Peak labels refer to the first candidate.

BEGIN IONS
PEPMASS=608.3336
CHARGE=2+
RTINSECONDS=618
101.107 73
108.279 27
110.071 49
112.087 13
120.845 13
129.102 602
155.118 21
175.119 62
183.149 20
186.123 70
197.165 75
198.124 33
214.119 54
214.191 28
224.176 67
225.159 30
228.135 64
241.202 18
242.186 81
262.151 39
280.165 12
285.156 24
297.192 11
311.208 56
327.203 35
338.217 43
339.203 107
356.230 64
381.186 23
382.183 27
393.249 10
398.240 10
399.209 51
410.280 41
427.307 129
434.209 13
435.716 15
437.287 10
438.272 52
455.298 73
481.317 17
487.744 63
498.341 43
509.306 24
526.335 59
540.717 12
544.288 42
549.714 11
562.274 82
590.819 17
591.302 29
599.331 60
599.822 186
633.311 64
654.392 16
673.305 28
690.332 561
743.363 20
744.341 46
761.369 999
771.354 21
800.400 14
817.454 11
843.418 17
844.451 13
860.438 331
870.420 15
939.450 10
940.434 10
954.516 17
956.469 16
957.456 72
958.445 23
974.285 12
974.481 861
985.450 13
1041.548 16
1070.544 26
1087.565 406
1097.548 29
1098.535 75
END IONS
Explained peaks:
y1+ 175.119
y2+ 262.151
y3+ 399.209
y4+ 562.274
y5+ 633.311
y6+ 690.332
y7+ 761.369
y7++ 381.186
y8+ 860.438
y9+ 974.481
y9++ 487.744
y10+ 1087.565
y10++ 544.288
b2+ 242.186
b3+ 356.230
b4+ 455.298
b5+ 526.335
b7+ 654.392
b8+ 817.454
b9+ 954.516
b10+ 1041.548
y3-NH3+ 382.183
y6-NH3+ 673.305
y7-H2O+ 743.363
y7-NH3+ 744.341
y8-NH3+ 843.418
y9-H2O+ 956.469
y9-NH3+ 957.456
y10-NH3+ 1070.544
b2-H2O+ 224.176
b2-NH3+ 225.159
b3-H2O+ 338.217
b3-NH3+ 339.203
b4-H2O+ 437.287
b4-NH3+ 438.272
b5-NH3+ 509.306
a1+ 101.107
a2+ 214.191
a5+ 498.341
precursor-H2O++ 599.331
precursor-NH3++ 599.822
int. NV-CO 186.123
int. NV 214.119
int. LN 228.135
int. NVA 285.156
int. LNV 327.203
int. LNVA 398.240
Imm-H 110.071
Imm-R-NH3 112.087
Proposed peptide: KLNVAGAYHSR
Conf.: high, 99%
Calculated monoisotopic mass: 1214.6520 Da | Matched intensity: 79% | Bond coverage: 10 of 10 | Protein: Malonyl CoA-acyl carrier protein transacylase (Amuc_1507, B2UL55) | Species: Akkermansia muciniphila | Precursor neutral mass: 1214.653 Da | Residues whose order the peaks leave open: none

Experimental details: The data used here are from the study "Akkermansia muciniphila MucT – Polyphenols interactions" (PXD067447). Sample origin: Akkermansia muciniphila ATCC BAA-835. Experimental condition: strain: MucT (ATCC BAA-835); material: cells; medium: basal medium; treatment: vehicle control; time: 21 h. Proteins were subjected to digestion with trypsin. Precursors were fragmented using HCD; instrument: Orbitrap Exploris 480.